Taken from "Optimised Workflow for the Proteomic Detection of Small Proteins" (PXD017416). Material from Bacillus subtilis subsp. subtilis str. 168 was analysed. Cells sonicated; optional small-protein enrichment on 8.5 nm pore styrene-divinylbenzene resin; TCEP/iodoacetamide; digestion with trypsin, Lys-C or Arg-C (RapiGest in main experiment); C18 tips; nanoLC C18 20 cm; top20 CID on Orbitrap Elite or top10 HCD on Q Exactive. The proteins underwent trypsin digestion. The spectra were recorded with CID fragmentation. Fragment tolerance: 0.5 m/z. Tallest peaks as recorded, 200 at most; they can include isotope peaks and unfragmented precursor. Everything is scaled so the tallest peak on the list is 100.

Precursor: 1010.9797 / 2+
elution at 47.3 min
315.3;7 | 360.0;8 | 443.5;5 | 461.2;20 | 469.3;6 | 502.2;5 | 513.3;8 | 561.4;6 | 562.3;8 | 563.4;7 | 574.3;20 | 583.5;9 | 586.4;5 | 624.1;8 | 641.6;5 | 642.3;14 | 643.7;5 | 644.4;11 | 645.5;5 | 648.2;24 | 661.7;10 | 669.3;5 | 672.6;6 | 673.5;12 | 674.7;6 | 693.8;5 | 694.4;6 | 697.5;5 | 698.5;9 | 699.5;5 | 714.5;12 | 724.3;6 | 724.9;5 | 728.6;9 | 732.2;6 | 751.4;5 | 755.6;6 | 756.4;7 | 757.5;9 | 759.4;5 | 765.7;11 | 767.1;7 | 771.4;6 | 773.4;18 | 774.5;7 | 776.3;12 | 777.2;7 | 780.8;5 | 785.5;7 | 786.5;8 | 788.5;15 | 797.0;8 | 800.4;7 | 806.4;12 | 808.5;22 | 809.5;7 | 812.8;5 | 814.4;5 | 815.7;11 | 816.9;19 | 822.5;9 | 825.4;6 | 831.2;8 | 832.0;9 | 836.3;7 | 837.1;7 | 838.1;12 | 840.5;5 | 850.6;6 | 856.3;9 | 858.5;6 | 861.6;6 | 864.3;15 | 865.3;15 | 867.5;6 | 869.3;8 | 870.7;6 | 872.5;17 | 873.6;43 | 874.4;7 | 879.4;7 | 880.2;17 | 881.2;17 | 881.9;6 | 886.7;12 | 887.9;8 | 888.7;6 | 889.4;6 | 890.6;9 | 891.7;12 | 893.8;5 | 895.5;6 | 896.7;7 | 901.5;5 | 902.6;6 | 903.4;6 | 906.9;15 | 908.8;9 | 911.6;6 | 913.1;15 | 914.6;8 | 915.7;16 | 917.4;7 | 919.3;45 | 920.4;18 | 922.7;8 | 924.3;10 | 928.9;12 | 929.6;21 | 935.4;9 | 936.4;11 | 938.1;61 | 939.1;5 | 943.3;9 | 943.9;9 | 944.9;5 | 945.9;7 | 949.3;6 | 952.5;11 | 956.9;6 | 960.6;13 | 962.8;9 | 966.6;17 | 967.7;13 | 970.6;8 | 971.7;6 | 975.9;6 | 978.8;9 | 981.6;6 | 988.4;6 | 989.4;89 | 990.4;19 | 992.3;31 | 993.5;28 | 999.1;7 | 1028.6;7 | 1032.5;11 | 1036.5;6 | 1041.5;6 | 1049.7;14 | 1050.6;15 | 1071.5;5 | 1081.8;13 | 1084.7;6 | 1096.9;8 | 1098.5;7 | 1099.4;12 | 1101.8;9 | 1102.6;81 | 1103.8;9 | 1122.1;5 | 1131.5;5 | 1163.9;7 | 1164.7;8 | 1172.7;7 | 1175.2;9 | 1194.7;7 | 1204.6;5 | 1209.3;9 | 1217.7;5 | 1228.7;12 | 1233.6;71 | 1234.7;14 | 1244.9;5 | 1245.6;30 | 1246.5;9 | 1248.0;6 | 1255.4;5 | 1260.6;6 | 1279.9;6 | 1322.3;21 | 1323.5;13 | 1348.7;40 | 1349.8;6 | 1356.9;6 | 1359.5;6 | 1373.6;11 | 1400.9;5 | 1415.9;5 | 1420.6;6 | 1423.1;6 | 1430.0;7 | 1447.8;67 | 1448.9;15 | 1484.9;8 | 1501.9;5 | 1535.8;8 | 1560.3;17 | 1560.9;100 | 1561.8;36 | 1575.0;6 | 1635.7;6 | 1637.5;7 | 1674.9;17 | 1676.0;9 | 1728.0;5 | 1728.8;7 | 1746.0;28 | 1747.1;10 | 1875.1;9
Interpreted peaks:
| m/z | ion |
|---|---|
| 461.2 | y4 |
| 574.3 | y5 +I |
| 673.5 | y6 +V |
| 788.5 | y7 +D |
| 919.3 | y8 +M |
| 1032.5 | y9 +I |
| 1245.6 | y12 +GGV |
| 1373.6 | y13 +K |
| 648.2 | b6 |
| 776.3 | b7 +K |
| 989.4 | b10 +GGV |
| 1102.6 | b11 +I |
| 1233.6 | b12 +M |
| 1348.7 | b13 +D |
| 1447.8 | b14 +V |
| 1560.9 | b15 +I |
| 1674.9 | b16 +N |
| 1746.0 | b17 +A |
| 873.6 | b17++ |
| 938.1 | b18++ +E |
| 771.4 | y7-NH3 |
| 901.5 | y8-H2O |
| 1228.7 | y12-NH3 |
| 1484.9 | y14-NH3 |
| 502.2 | b5-H2O |
| 759.4 | b7-NH3 |
| 1728.8 | b17-NH3 |
| 872.5 | b9-H2O or y16-H2O++ |
| 777.2 | b7 13C |
| 920.4 | y8 13C |
| 990.4 | b10 13C |
| 1103.8 | b11 13C |
| 1234.7 | b12 13C |
| 1246.5 | y12 13C |
| 1349.8 | b13 13C |
| 1448.9 | b14 13C |
| 1561.8 | b15 13C |
| 1676.0 | b16 13C |
| 1747.1 | b17 13C |
Best candidate: GMAEMQKGGVIMDVINAEQ [almost certain]
Modifications: none; Formula: C83H141N23O29S3; Precursor error: +1.0 ppm; Share of listed intensity explained: 42%; Taxon: Bacillus subtilis; Precursor neutral mass: 2019.945 Da; Cleavage: one end was not made by the enzyme